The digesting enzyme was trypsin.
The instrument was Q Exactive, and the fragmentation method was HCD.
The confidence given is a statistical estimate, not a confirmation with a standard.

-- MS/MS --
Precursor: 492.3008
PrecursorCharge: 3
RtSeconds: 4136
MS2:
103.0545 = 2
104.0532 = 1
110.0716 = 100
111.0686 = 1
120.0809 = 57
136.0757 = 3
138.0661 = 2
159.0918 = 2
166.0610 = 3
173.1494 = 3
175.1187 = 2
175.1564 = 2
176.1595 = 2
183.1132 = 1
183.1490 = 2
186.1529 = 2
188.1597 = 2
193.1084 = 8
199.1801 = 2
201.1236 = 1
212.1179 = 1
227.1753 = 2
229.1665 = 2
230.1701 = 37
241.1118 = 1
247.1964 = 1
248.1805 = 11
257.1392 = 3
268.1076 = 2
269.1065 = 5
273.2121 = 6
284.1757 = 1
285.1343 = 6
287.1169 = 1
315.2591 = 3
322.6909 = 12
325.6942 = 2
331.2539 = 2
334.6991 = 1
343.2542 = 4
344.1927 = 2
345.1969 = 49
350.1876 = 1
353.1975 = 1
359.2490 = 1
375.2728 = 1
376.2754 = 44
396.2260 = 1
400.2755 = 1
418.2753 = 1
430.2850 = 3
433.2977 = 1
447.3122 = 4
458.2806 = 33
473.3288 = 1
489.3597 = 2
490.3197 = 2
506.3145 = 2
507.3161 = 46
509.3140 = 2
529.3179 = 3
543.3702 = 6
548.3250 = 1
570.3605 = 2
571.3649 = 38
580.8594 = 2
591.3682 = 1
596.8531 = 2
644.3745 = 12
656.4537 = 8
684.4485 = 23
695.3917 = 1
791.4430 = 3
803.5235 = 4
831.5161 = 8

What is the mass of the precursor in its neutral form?
Evaluating 3 × (m/z − 1.00728) gives 1473.881 Da.

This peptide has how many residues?
The peptide is 8 residues long.

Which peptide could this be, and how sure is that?
[TMT6plex]-DILLFHMK[TMT6plex] (firm, 99%)

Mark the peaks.
110.07 -> immonium H | 120.08 -> immonium F | 345.20 -> b1 | 507.32 -> y2 | 376.28 -> y1 | 571.36 -> b3 | 230.17 -> whole tag | 458.28 -> b2 | 684.45 -> b4 | 322.69 -> y3++ | 644.37 -> y3 | 831.52 -> b5 | 656.45 -> a4 | 543.37 -> a3 | 285.13 -> int. FH | 269.11 -> int. HM | 803.52 -> a5 | 430.29 -> a2 | 257.14 -> int. FH-CO | 791.44 -> y4 | 509.31 -> y6++ | 227.18 -> int. IL | 199.18 -> int. IL-CO | 241.11 -> int. HM-CO | 396.23 -> y4++ | 359.25 -> y1-NH3 | 104.05 -> immonium M

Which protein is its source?
Collagen alpha-2(VI) chain (COL6A2, P12110), residues 64 to 71.

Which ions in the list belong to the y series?
y1, y2, y3, y4 and y6.

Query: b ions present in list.
b1, b2, b3, b4 and b5.

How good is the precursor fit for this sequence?
Error in ppm: +1.5 (calculated m/z 492.3001).